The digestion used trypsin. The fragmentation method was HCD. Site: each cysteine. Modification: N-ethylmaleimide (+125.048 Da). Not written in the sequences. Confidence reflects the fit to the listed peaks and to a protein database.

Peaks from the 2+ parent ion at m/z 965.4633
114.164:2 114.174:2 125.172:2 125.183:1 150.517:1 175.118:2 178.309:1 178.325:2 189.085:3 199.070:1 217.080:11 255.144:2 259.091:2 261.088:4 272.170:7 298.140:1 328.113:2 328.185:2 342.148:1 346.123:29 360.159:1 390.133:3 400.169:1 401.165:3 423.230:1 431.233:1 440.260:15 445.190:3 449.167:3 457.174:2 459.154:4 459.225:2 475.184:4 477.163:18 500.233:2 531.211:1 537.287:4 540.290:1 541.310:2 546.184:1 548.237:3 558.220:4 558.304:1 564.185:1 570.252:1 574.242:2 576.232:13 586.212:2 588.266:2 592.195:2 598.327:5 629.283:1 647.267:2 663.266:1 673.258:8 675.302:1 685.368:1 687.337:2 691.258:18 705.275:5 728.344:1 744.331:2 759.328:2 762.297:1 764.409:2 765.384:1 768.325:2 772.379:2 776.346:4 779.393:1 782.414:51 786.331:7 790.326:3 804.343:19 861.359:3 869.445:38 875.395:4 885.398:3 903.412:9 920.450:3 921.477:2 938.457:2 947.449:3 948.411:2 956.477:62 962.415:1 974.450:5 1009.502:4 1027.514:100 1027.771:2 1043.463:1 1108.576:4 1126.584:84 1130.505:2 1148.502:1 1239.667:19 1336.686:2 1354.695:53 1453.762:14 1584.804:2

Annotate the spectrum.
y1+ = 175.118 | a2+ = 189.085 | b2-H2O+ = 199.070 | b2+ = 217.080 | y2-NH3+ = 255.144 | EE internal = 259.091 | EM internal = 261.088 | y2+ = 272.170 | b3-H2O+ = 328.113 | VDI internal = 328.185 | EMV-H2O internal = 342.148 | b3+ = 346.123 | EMV internal = 360.159 | EEM internal = 390.133 | y4-NH3+ = 423.230 | y4+ = 440.260 | a4+ = 449.167 | b4-H2O+ = 459.154 | MVDI internal = 459.225 | EMVD internal = 475.184 | b4+ = 477.163 | y5+ = 541.310 | a5+ = 548.237 | b5-H2O+ = 558.220 | b5+ = 576.232 | y6+ = 598.327 | a6+ = 663.266 | y7+ = 685.368 | b6+ = 691.258 | y8-H2O+ = 764.409 | y8-NH3+ = 765.384 | a7+ = 776.346 | y8+ = 782.414 | b7-H2O+ = 786.331 | b7+ = 804.343 | y9+ = 869.445 | b8-H2O+ = 885.398 | b8+ = 903.412 | y10-H2O+ = 938.457 | y10+ = 956.477 | b9+ = 974.450 | y11-H2O+ = 1009.502 | y11+ = 1027.514 | b10-H2O+ = 1043.463 | y12-H2O+ = 1108.576 | y12+ = 1126.584 | b11-H2O+ = 1130.505 | b11+ = 1148.502 | y13+ = 1239.667 | y14-H2O+ = 1336.686 | y14+ = 1354.695 | y15+ = 1453.762 | y16+ = 1584.804

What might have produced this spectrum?
SEEMVDIVASSPSGTPAPR
Certainty: 0.99